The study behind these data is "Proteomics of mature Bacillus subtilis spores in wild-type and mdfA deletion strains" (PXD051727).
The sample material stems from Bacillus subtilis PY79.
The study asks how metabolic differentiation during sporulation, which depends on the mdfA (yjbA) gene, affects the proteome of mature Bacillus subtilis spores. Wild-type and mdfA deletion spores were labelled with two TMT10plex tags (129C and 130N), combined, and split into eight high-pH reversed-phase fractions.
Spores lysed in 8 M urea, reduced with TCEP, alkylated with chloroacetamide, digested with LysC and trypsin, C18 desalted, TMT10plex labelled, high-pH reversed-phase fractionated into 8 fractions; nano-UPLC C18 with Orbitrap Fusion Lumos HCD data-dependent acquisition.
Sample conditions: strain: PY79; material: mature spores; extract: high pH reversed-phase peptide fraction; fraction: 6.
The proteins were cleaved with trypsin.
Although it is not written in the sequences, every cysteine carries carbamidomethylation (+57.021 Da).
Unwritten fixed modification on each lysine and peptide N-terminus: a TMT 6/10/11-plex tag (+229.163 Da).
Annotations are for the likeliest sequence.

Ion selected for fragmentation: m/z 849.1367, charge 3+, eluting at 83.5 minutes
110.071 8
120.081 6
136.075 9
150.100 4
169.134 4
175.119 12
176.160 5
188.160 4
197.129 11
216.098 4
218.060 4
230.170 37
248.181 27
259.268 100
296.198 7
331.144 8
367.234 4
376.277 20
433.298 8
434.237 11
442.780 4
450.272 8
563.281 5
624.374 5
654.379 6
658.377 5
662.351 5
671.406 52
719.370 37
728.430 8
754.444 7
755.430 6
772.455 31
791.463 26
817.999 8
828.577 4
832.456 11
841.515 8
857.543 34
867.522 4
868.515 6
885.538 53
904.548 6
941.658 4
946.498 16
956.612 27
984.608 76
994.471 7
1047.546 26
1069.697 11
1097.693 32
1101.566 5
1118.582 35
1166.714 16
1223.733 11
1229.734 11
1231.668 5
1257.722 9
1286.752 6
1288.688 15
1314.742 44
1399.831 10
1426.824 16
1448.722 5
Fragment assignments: 175.119 -> y1, 216.098 -> int. TN, 218.060 -> int. CG, 230.170 -> cleaved tag, 331.144 -> int. LCG, 434.237 -> y4, 563.281 -> y5, 654.379 -> b4-NH3, 662.351 -> y6, 671.406 -> b4, 719.370 -> y7, 754.444 -> b5-H2O, 755.430 -> b5-NH3, 772.455 -> b5, 832.456 -> y8, 857.543 -> a6, 867.522 -> b6-H2O, 868.515 -> b6-NH3, 885.538 -> b6, 946.498 -> y9, 956.612 -> a7, 984.608 -> b7, 1047.546 -> y10, 1069.697 -> a8, 1097.693 -> b8, 1101.566 -> y11-NH3, 1118.582 -> y11, 1229.734 -> a9, 1231.668 -> y12, 1257.722 -> b9, 1286.752 -> a10, 1288.688 -> y13, 1314.742 -> b10, 1448.722 -> y14
Interpretation: RGIDTIVLCGIATNIGVESTAR [very high, 99%]
Elemental formula: C105[13C]4H190N31[15N]O35S; Theoretical neutral mass: 2544.3897 Da; Error: -0.5 ppm; Share of listed intensity explained: 64%; Bonds covered: 16 of 21